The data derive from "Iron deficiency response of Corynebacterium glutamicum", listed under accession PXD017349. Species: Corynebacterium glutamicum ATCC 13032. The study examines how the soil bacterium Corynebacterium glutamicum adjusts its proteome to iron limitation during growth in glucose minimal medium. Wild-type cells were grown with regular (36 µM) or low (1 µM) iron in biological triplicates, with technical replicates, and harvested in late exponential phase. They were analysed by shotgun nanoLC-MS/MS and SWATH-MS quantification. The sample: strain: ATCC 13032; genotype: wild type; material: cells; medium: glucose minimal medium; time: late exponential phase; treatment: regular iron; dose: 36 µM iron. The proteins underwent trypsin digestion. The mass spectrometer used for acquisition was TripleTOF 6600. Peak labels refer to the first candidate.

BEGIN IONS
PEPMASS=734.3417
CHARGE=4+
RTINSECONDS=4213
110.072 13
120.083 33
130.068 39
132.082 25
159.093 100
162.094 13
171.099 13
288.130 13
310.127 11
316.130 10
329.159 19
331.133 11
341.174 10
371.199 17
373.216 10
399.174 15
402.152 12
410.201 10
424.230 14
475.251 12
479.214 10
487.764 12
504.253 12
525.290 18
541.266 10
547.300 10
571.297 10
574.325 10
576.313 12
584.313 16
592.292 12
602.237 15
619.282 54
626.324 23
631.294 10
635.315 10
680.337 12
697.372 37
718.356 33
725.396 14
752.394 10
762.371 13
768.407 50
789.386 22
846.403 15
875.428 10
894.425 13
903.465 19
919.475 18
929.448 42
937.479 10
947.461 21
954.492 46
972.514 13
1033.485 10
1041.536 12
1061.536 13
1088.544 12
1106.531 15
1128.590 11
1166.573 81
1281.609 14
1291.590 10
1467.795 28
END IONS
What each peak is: imm W 159.093; y10 1166.573; b5 619.282; y7 768.407; y8 954.492; b9-18 929.448; y6 697.372; imm F 120.083; b6 718.356; b7 789.386; b9 947.461; internal WAA 329.159; y4 525.290; y3-17 371.199; b8 846.403; y11 1281.609; imm H 110.072; y6-17 680.337; b4 504.253; y8-17 937.479; b12 1291.590
Candidate sequences:
  FRAEDVAGTWTGFSQDPDWAATHNVR - confident, 99%
Modified residues: none; Elemental formula: C130H184N38O41; Mass error: -3.5 ppm; Bonds covered: 13 of 25; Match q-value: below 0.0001; Protein match: ATP synthase gamma chain (atpG, Q79VG6); Organism: Corynebacterium glutamicum; Residues whose order the peaks leave open: F1-E4, W10-G12, F13-Q15, P17-D18, A21-T22, H23-R26